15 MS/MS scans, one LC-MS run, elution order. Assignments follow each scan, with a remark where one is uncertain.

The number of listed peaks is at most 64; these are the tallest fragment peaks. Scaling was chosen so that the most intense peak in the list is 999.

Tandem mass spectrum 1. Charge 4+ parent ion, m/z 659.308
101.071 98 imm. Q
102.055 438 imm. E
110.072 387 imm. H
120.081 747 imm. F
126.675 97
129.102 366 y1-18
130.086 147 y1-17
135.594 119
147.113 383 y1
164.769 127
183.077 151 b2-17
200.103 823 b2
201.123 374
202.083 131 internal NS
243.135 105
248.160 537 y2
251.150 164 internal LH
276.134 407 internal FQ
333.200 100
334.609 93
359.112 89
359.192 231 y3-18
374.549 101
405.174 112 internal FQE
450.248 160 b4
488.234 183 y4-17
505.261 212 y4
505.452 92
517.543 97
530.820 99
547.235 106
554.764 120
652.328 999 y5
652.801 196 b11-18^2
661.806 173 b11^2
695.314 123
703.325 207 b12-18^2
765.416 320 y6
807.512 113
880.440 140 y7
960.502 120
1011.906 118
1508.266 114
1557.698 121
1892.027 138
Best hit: AQLHEERQDSQTENSDIFQETK via the M+1 peak
Match probability: 90%
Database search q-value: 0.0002; Precursor neutral mass: 2633.203 Da (M+1 peak)

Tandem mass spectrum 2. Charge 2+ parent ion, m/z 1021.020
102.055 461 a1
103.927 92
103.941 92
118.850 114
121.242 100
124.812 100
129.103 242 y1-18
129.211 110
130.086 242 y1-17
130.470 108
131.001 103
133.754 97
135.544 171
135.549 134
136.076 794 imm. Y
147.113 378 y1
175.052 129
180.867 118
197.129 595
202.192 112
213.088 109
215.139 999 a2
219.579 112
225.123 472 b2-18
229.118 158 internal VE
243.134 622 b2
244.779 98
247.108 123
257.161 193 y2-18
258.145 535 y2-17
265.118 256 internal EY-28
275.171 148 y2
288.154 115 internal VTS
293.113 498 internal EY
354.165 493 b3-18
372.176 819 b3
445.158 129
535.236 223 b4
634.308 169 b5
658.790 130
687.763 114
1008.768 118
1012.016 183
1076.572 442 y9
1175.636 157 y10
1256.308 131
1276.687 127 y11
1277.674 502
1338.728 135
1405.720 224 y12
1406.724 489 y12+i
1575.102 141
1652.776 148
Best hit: EIEYVETVTSRQSEIQK via the M+2 peak
Match probability: 99%
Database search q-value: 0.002; Precursor neutral mass: 2040.025 Da (M+2 peak)

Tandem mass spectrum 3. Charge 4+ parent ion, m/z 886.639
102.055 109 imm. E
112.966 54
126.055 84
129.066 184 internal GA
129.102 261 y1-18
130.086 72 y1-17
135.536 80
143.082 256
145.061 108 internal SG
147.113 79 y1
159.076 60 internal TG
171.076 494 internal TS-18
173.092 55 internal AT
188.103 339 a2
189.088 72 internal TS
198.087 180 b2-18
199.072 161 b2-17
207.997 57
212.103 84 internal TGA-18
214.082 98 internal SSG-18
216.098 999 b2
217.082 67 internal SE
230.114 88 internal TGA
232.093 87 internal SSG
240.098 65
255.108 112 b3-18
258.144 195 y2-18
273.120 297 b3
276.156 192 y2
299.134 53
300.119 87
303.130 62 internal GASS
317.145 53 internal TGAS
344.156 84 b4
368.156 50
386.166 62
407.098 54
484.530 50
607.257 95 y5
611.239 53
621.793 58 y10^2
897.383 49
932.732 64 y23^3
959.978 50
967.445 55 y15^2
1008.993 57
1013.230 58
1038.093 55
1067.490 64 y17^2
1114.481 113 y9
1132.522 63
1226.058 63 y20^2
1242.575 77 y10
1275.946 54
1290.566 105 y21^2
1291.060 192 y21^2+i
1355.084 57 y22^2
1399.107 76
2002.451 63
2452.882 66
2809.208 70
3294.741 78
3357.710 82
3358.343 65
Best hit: NTGASSGATSEESTEAEFC[+57.0215]RIDKPLC[+57.0215]HSEDEK via the M+1 peak
Match probability: 90%
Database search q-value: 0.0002; Precursor neutral mass: 3542.527 Da (M+1 peak)

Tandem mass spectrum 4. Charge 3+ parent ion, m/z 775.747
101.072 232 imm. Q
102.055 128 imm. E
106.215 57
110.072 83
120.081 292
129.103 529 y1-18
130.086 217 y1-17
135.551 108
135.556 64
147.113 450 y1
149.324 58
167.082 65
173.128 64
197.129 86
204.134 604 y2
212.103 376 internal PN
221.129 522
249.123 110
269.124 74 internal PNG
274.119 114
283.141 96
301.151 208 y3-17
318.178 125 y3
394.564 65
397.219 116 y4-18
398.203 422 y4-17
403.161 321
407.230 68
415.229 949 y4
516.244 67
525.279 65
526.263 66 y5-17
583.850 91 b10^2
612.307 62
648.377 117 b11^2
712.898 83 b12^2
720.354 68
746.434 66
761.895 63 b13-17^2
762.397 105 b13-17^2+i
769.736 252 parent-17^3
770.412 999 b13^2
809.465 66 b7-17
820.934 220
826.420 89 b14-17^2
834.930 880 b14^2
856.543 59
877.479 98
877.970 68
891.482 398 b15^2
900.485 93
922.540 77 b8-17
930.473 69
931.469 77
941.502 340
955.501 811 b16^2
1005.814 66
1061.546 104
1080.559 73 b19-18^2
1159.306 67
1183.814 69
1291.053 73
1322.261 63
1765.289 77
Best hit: RLLGTREILNEEDEIQPNGK via the M+1 peak
Match probability: 99%
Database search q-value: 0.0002; Precursor neutral mass: 2324.219 Da (M+1 peak)

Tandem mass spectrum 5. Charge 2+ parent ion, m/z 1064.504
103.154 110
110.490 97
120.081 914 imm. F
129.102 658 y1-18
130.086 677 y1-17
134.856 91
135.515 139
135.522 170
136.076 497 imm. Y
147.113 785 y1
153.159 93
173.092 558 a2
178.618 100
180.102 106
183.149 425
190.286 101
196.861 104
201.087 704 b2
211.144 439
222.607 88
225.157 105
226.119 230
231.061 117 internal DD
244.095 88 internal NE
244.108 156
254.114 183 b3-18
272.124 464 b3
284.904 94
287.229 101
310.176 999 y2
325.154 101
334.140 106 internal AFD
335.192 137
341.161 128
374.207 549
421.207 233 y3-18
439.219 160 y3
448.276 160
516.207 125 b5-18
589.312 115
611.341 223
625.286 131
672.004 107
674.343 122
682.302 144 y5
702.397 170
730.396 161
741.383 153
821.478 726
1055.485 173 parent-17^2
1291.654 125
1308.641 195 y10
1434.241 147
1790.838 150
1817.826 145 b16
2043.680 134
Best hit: EAAFDDAVEERVINEEYK via the M+1 peak
Match probability: 90%
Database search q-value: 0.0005; Precursor neutral mass: 2126.993 Da (M+1 peak)

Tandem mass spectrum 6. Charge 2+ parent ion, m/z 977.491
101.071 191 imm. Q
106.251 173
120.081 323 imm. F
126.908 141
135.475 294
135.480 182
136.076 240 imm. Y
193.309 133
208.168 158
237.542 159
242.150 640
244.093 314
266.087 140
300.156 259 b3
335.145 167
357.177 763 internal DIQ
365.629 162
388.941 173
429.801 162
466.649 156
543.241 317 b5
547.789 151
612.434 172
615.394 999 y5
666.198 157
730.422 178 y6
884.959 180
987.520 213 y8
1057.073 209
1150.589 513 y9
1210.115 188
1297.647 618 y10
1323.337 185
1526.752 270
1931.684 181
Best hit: ADIQDIFYQEDQIRAK via the M+1 peak
Match probability: 90%
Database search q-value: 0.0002; Precursor neutral mass: 1952.967 Da (M+1 peak)

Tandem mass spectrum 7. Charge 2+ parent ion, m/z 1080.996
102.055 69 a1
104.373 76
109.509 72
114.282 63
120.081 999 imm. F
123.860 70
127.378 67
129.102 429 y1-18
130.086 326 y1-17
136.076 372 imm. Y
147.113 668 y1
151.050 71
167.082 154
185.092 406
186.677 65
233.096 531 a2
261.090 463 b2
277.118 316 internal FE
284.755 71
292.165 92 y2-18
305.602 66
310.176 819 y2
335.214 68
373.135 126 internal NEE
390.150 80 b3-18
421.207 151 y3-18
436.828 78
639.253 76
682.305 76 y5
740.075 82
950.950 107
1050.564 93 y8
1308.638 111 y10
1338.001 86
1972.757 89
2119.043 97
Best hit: EMFEDTVEERVINEEYK via the M+1 peak
Match probability: 90%
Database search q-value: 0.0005; Precursor neutral mass: 2159.977 Da (M+1 peak)

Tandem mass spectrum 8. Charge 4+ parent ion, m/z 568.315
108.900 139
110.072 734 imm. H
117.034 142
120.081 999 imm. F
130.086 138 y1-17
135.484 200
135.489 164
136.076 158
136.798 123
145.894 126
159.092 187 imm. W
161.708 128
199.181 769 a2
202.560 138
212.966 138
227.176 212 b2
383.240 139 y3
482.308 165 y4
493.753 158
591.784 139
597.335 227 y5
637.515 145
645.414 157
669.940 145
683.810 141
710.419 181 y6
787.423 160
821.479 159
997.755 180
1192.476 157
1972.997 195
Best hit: LLEWTKRENLEFIDVHVK via the M+1 peak
Match probability: 90%
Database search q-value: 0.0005; Precursor neutral mass: 2269.231 Da (M+1 peak)

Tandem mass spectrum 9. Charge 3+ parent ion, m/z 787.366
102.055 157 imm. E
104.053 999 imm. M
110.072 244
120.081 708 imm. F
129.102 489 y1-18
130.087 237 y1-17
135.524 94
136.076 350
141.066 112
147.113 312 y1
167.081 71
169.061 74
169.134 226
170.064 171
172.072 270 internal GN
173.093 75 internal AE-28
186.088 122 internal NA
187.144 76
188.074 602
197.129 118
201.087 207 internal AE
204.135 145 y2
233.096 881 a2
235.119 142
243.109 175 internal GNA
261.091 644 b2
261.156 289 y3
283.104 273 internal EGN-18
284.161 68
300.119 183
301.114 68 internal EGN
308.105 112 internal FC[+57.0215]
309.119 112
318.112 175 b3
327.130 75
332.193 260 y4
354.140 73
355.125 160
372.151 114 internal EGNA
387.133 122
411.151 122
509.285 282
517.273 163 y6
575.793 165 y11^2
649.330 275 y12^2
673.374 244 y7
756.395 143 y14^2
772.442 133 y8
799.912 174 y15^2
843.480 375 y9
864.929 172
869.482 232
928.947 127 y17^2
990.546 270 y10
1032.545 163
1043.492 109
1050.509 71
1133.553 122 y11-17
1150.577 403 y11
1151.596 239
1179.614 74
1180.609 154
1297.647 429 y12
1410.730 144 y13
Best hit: MEGNAEESTLFC[+57.0215]FAVRGQAGGK via the M+1 peak
Match probability: 98%
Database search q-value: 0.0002; Precursor neutral mass: 2359.076 Da (M+1 peak)

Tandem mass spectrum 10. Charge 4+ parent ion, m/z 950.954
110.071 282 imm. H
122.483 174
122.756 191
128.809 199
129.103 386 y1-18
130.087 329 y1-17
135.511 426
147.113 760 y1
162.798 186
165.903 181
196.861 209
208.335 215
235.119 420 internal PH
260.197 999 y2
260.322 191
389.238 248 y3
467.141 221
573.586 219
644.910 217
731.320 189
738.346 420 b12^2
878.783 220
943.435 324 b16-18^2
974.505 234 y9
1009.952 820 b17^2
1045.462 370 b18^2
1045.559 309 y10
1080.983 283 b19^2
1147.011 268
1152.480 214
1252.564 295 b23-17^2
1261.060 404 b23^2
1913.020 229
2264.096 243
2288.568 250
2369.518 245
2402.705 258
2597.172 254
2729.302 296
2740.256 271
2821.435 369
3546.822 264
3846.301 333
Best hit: RSRC[+57.0215]FGFVTYSNVEEADAAMAASPHAVDGNTVELK via the M+1 peak
Match probability: 90%
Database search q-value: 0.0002; Precursor neutral mass: 3799.787 Da (M+1 peak)

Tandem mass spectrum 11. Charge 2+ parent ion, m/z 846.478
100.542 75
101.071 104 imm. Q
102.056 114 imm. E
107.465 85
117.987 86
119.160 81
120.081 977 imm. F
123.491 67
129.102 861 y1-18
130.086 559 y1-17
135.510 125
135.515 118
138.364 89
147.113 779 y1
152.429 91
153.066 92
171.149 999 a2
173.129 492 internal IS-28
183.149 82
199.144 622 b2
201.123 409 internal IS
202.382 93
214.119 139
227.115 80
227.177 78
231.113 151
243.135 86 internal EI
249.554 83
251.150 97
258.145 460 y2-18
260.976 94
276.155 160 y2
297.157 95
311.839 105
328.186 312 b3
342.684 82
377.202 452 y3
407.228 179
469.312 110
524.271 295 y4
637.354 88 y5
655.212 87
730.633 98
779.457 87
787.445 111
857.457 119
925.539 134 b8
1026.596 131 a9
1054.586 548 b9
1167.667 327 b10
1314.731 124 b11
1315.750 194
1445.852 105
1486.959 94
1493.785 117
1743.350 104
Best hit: VVEISRLQEIFTEK via the M+1 peak
Match probability: 99%
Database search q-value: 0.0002; Precursor neutral mass: 1690.941 Da (M+1 peak)

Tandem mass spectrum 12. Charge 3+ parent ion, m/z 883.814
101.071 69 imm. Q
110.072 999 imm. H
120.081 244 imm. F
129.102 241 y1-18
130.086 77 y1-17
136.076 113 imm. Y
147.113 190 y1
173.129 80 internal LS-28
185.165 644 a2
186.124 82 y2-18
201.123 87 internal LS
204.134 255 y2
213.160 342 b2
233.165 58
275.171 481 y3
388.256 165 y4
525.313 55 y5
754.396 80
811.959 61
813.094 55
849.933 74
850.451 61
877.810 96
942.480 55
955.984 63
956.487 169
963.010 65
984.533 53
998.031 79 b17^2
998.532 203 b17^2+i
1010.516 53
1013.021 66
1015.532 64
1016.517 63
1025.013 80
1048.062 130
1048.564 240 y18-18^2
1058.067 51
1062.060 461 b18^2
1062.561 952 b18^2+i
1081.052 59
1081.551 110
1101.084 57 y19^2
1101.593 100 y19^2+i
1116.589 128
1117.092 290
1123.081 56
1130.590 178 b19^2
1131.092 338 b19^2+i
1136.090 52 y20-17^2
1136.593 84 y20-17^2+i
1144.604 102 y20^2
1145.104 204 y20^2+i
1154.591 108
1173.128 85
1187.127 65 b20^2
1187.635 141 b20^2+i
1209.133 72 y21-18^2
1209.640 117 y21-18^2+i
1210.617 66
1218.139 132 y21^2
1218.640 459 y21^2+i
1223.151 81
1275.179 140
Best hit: VLFSSYLSETRREELLAQHLAGK via the M+2 peak
Match probability: 90%
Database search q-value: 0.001; Precursor neutral mass: 2648.420 Da (M+2 peak)

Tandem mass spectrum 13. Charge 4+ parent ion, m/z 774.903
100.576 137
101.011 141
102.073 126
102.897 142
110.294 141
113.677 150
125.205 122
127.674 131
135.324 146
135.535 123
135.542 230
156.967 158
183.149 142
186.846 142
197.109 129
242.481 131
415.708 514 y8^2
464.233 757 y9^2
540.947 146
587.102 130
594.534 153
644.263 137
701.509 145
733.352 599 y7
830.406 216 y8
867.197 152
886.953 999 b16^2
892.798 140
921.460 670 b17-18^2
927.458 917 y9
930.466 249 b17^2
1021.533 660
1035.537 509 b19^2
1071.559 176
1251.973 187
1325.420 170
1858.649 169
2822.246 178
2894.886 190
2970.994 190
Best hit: RREAEALLQSMGLTTDSPIVPPPMSPSSK via the M+1 peak
Match probability: 60%
Precursor neutral mass: 3095.583 Da (M+1 peak)

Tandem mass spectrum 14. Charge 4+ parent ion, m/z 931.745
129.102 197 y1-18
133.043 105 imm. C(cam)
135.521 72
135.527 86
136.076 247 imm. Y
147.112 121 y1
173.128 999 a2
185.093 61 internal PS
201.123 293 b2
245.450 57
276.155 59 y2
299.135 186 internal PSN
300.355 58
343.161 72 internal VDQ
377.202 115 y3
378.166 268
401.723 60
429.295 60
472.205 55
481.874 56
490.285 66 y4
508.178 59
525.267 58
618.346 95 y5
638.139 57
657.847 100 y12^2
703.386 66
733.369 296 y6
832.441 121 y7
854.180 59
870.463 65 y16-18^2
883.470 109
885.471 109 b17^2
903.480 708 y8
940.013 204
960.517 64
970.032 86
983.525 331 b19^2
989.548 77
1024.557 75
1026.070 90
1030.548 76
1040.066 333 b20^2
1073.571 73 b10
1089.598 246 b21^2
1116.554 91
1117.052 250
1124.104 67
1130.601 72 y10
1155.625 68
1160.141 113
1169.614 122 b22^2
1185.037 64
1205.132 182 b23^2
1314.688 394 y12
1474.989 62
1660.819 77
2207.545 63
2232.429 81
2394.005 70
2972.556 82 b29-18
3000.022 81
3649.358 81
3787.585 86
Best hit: TVTSATIVYHLARQGNGPVLVC[+57.0215]APSNIAVDQLTEK via the M+1 peak
Match probability: 99%
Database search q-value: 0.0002; Precursor neutral mass: 3722.951 Da (M+1 peak)

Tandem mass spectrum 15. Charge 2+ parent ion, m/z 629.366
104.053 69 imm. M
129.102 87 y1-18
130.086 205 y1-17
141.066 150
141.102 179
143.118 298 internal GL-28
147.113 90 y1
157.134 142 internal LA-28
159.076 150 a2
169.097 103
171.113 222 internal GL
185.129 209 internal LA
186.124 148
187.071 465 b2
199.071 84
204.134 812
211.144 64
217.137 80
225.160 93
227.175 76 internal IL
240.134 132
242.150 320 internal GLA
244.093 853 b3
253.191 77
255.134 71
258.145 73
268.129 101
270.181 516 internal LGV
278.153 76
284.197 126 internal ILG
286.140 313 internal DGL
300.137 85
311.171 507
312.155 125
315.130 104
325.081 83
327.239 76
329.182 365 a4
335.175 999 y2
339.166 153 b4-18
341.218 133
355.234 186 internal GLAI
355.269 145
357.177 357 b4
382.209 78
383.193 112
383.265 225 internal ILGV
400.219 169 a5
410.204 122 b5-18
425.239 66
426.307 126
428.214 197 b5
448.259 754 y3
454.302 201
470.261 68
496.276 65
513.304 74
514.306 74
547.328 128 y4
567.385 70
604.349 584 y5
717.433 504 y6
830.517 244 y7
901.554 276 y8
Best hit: ADGLAILGVLM[+57.0215]K
Match probability: 65%
Other possibilities: ADGLAILGVLMK[+57.0215] - 10%
Positional isomers that this scan does not fully resolve.
Precursor neutral mass: 1256.717 Da

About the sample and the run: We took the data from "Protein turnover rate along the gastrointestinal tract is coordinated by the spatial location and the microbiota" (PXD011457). The sample was sourced from Mus musculus. Conditions of this sample: fraction: SAX fraction pH 3. Enzyme used for proteolysis: trypsin. Fragmentation used: HCD.